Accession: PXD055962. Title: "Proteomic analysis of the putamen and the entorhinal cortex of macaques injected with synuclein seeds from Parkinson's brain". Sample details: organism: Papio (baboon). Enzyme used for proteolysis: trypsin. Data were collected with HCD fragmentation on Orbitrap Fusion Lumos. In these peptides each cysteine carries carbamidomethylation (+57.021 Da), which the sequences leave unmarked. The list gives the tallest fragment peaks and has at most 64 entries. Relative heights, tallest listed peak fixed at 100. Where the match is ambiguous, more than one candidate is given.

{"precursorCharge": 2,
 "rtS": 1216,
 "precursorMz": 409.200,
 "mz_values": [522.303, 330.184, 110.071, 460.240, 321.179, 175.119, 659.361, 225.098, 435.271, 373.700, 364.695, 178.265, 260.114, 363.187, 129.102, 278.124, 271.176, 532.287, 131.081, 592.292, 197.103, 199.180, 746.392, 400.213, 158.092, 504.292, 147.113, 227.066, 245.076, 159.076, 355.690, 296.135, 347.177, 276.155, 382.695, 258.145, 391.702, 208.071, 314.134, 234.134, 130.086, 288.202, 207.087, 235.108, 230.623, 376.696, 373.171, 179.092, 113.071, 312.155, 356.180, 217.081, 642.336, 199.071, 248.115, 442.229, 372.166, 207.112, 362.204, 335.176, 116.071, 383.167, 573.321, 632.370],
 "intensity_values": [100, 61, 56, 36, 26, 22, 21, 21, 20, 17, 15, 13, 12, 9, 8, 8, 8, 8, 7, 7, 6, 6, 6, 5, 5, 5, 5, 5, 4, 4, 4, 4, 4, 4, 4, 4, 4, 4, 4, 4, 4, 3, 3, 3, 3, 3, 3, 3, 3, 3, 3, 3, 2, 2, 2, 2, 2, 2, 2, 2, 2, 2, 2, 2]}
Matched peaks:
460.240 y4
363.187 y3
129.102 y1-H2O
147.113 y1
227.066 b2-H2O
245.076 b2
276.155 y2
258.145 y2-H2O
130.086 y1-NH3
230.623 y4++
217.081 a2
442.229 y4-H2O
573.321 y5
Leading candidate: EDIPSEK
Conf.: probable
Molecular formula: C34H56N8O15
Calculated mass: 816.3865 Da
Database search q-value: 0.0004
Order not shown by the fragments: E1-D2